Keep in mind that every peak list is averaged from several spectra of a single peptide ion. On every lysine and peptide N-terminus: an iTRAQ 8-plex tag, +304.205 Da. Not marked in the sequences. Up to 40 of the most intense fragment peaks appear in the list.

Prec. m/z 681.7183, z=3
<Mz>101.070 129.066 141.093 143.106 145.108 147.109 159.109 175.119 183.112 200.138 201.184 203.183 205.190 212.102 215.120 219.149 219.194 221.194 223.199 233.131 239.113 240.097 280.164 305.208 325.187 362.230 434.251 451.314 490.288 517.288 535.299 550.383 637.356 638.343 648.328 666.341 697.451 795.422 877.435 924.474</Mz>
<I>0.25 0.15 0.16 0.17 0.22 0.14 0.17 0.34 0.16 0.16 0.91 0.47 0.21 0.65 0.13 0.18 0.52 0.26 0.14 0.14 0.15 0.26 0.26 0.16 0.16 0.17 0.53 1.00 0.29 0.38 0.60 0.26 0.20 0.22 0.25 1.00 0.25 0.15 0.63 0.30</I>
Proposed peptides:
- ETMPNIQQ[+0.9840]VFVK	tentative, 50%
- ETMPNIQ[+0.9840]QVFVK	tentative, 45%
Positional isomers that this scan does not fully resolve.
Marked peaks, assuming the first: 666.34 is b3, 451.31 is y1, 212.10 is int PN, 877.44 is b5, 535.30 is b2, 434.25 is b1, 517.29 is b2-H2O, 550.38 is y2, 697.45 is y3, 101.07 is immonium Q, 648.33 is b3-H2O, 638.34 is a3, 305.21 is intact tag, 325.19 is int PNI

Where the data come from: Derived from Arabidopsis thaliana. Precursors were fragmented using HCD.